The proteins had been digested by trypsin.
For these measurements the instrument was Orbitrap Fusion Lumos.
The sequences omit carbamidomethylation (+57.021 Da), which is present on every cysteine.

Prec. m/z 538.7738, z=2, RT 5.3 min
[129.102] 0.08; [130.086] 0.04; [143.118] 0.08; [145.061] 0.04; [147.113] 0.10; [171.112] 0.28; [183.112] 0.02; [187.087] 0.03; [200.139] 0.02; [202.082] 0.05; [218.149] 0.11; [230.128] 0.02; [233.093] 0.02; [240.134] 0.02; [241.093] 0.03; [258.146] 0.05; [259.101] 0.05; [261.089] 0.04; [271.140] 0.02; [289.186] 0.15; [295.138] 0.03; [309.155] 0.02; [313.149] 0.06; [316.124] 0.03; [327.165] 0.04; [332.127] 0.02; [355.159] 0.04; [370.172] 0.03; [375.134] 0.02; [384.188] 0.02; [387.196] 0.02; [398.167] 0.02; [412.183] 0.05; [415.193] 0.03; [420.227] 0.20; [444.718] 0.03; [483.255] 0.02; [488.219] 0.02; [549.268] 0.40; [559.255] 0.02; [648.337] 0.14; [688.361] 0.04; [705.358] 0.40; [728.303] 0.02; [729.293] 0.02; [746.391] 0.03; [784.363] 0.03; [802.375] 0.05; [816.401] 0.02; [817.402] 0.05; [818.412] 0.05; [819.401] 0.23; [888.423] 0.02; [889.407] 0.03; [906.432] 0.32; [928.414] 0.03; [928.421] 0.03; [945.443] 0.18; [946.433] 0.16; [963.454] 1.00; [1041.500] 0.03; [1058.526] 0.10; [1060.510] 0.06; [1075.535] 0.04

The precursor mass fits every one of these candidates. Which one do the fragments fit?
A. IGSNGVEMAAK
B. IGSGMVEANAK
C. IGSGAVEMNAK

A fits best.

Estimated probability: 99%
Peak annotations: 963.45 = y10 | 549.27 = y5 | 705.36 = y7 | 906.43 = y9 | 171.11 = b2 | 819.40 = y8 | 420.23 = y4 | 945.44 = y10-H2O | 946.43 = y10-NH3 | 289.19 = y3 | 648.34 = y6 | 218.15 = y2 | 147.11 = y1 | 129.10 = y1-H2O | 143.12 = a2 | 412.18 = b5-NH3 | 802.38 = y8-NH3 | 202.08 = int SN | 258.15 = b3 | 259.10 = int GSN | 261.09 = int EM | 130.09 = y1-NH3 | 355.16 = b4-NH3 | 145.06 = int GS | 889.41 = y9-NH3 | 241.09 = int GSN-H2O | 316.12 = int GSNG | 444.72 = y9-H2O^2 | 240.13 = b3-H2O | 888.42 = y9-H2O | 332.13 = int EMA | 200.14 = y2-H2O | 271.14 = int NGV | 233.09 = int EM-CO